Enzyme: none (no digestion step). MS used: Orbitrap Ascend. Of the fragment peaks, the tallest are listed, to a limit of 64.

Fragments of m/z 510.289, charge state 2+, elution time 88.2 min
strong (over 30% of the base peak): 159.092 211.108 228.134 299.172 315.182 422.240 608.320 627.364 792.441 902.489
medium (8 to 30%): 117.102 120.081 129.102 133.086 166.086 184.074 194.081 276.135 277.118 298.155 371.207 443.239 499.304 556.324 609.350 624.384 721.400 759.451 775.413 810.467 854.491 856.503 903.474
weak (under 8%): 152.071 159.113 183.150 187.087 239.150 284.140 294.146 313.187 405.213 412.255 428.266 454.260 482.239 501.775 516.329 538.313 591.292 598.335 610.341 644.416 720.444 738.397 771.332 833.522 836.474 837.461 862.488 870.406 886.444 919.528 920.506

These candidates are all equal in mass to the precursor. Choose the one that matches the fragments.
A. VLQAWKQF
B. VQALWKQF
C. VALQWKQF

Selected: B, VQALWKQF. Counting the matched b and y ions gives 8 for A, 12 for B and 8 for C.

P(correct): 99%
Assigned peaks: 792.441 y6, 228.134 b2, 299.172 b3, 315.182 internal-WK, 422.240 y3, 159.092 imm(W), 211.108 b2-NH3, 608.320 y4, 903.474 y7-NH3, 276.135 y2-H2O, 721.400 y5, 775.413 y6-NH3, 443.239 internal-WKQ, 371.207 internal-ALW, 120.081 imm(F), 854.491 b7, 166.086 y1, 556.324 internal-LWKQ, 277.118 y2-NH3, 499.304 internal-ALWK, 294.146 y2, 313.187 internal-QAL, 836.474 b7-H2O, 412.255 b4, 591.292 y4-NH3, 598.335 b5, 920.506 y7, 837.461 b7-NH3, 428.266 internal-LWK, 501.775 parent-NH3++, 405.213 y3-NH3